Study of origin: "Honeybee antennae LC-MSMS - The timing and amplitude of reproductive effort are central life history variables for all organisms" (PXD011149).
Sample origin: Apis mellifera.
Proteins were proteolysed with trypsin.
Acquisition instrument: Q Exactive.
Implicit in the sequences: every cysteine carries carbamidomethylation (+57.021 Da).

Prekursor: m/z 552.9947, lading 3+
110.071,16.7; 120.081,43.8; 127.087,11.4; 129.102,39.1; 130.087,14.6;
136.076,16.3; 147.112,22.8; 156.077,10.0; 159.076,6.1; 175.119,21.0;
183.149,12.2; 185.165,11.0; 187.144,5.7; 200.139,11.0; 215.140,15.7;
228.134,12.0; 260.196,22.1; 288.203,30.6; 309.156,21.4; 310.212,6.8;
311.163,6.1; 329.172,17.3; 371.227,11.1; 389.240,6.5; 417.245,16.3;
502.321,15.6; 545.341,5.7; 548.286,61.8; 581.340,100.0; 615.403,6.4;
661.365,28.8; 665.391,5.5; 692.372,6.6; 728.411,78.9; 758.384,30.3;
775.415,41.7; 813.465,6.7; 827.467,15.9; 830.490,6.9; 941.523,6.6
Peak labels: 147.112 = y1, 260.196 = y2, 389.240 = y3, 502.321 = y4, 615.403 = y5, 830.490 = y7, 581.340 = b5, 728.411 = b6, 827.467 = b7, 941.523 = b8, 129.102 = y1-H2O, 130.087 = y1-NH3, 371.227 = y3-H2O, 813.465 = y7-NH3, 185.165 = a2, 187.144 = int. TL-CO, 215.140 = int. TL, 120.081 = Imm-F
Sequence: IVRPDFVNTLIELK
Probability correct: 0.99
Mods: none | Chemical formula: C77H129N19O21 | Theoretical neutral mass: 1655.9610 Da | Error: +0.7 ppm | Bond coverage: 9 of 13 | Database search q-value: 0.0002 | Protein: Probable cytochrome P450 6a14 (LOC551028, A0A7M6UQB3) | Protein's organism: Apis mellifera | Order taken from the database: I1-D5